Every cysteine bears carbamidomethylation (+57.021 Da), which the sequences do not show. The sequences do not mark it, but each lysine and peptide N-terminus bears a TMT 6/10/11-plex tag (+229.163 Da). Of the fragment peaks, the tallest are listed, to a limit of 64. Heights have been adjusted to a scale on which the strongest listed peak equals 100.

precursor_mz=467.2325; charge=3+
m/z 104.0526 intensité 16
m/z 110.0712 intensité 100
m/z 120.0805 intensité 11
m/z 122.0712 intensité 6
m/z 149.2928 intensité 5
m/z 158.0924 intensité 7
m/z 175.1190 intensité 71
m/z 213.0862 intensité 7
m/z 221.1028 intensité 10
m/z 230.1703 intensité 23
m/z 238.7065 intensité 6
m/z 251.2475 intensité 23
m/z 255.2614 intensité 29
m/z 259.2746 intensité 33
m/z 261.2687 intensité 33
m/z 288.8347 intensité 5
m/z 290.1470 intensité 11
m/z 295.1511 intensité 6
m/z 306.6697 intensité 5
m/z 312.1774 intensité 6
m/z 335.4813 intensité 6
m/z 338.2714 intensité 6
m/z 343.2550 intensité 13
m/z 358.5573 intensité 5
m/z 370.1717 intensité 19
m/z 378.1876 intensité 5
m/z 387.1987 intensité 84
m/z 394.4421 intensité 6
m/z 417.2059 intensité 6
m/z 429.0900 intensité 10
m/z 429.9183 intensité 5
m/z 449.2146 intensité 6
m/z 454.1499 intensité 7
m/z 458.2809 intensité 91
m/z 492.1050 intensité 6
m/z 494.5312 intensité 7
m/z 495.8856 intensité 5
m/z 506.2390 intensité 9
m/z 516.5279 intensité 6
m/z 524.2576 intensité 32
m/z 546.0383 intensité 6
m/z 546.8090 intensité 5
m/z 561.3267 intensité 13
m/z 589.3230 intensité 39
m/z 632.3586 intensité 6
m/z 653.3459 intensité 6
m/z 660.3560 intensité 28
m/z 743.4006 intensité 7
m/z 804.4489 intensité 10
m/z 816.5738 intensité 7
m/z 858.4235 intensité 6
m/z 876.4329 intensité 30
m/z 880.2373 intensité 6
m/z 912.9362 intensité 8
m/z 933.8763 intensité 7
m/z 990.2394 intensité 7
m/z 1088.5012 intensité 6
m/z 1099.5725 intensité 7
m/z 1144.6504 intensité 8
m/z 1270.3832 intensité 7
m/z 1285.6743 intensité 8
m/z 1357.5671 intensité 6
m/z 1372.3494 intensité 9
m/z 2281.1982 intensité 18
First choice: IDMATDHPDR [almost certain]
Modifications: only the fixed ones
Formula: C55[13C]4H95N16[15N]O20S
Precursor mass error: -0.6 ppm
Bond coverage: 8 of 9
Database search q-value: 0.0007
From protein: Uncharacterized protein (MGAL_10B022556, A0A8B6GDC8)
Taxon: Mytilus galloprovincialis
Neutral mass: 1398.676 Da
Stretches of unproven order: T5-D6
Fragment matches:
- immonium M, 104.0526
- immonium H, 110.0712
- y1-NH3, 158.0924
- y1, 175.1190
- int. PD, 213.0862
- whole tag, 230.1703
- y2, 290.1470
- b1, 343.2550
- y3-NH3, 370.1717
- y3, 387.1987
- b2, 458.2809
- y4, 524.2576
- a3, 561.3267
- b3, 589.3230
- b4, 660.3560
- b5-H2O, 743.4006
- b6-H2O, 858.4235
- b6, 876.4329

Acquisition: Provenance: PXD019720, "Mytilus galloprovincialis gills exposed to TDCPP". Taxonomy: Mytilus galloprovincialis. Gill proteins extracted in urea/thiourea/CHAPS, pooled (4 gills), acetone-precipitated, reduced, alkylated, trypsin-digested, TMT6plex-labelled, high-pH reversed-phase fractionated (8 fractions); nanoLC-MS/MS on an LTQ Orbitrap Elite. The sample: run type: fraction series; material: gills; mixed conditions: control, solvent control (acetone) and TDCPP 10 µg/L at 7 and 28 days; extract: high pH reversed-phase peptide fraction; fraction: fraction 1. The protein sample was treated with trypsin for digestion. The data come from LTQ Orbitrap Elite.